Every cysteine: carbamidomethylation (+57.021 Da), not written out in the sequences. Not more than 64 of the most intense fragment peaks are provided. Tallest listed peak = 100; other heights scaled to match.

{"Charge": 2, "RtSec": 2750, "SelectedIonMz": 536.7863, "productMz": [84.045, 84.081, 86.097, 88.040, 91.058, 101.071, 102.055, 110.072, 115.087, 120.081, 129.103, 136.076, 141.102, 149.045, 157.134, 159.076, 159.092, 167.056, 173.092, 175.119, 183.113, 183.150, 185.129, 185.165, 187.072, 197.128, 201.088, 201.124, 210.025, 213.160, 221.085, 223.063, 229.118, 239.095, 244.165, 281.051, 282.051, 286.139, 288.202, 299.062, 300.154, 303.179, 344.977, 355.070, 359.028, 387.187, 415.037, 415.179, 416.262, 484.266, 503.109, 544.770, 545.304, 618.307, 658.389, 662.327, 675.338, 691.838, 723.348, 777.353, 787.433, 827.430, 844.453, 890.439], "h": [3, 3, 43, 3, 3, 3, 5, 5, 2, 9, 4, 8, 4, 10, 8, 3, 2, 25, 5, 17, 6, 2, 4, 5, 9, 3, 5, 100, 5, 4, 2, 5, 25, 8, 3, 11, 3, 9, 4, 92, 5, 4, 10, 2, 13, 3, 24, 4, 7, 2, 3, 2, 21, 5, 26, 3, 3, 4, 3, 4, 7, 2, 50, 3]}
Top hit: DLGEIEQLR
ID confidence: very high
Mods: none
Molecular formula: C45H77N13O17
Precursor mass error: +1.9 ppm
Explained intensity: 51%
Backbone bonds with an ion: 7 of 8
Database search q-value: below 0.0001
Species: Frankia alni
Neutral mass: 1071.558 Da
Residues whose order the peaks leave open: D1-L2
Annotated peaks: y1 175.119; y2 288.202; y3 416.262; y4 545.304; y5 658.389; y6 787.433; y7 844.453; b2 229.118; b3 286.139; b4 415.179; y7-NH3 827.430; a1 88.040; a2 201.124; a4 387.187; GE-CO internal 159.076; GE internal 187.072; LGE internal 300.154; imm E-H2O 84.045; imm L/I 86.097; imm Q 101.071; imm E 102.055

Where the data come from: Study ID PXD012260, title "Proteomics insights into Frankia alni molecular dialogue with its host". Organism: Frankia alni ACN14a. Sample conditions: strain: ACN14a. The protein sample was treated with trypsin for digestion. Acquisition instrument: Q Exactive.